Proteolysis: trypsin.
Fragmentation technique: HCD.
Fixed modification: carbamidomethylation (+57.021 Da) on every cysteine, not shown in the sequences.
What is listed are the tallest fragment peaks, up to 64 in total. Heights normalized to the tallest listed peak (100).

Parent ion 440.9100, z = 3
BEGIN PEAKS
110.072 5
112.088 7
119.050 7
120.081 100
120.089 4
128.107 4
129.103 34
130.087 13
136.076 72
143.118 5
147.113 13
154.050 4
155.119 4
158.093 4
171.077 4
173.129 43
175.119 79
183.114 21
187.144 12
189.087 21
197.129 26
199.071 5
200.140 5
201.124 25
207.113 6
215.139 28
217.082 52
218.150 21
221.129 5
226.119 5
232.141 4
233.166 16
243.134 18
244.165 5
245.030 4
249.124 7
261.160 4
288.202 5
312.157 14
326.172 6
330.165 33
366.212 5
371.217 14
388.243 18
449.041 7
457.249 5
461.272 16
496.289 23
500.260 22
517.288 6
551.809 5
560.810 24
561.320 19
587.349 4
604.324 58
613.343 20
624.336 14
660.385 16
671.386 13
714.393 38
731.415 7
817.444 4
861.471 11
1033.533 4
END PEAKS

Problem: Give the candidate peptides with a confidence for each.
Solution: ISELFTLEGRR
Chance of being right: 90%

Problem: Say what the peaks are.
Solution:
m/z 120.081: imm F
m/z 175.119: y1
m/z 604.324: y10(2+)
m/z 217.082: int SE
m/z 173.129: a2
m/z 714.393: y6-NH3
m/z 330.165: b3
m/z 215.139: int TL
m/z 197.129: int TL-H2O
m/z 201.124: b2
m/z 560.810: y9(2+)
m/z 496.289: y8(2+)
m/z 500.260: y4-NH3
m/z 189.087: int SE-CO
m/z 183.114: b2-H2O
m/z 613.343: y5-NH3
m/z 243.134: int EL
m/z 388.243: y3
m/z 233.166: int LF-CO
m/z 371.217: y3-NH3
m/z 312.157: b3-H2O
m/z 187.144: int TL-CO
m/z 249.124: int FT
m/z 112.088: imm R-NH3
m/z 731.415: y6
m/z 517.288: y4
m/z 221.129: int FT-CO
m/z 551.809: y9-H2O(2+)
m/z 366.212: y6(2+)
m/z 199.071: int SE-H2O
m/z 261.160: int LF
m/z 158.093: y1-NH3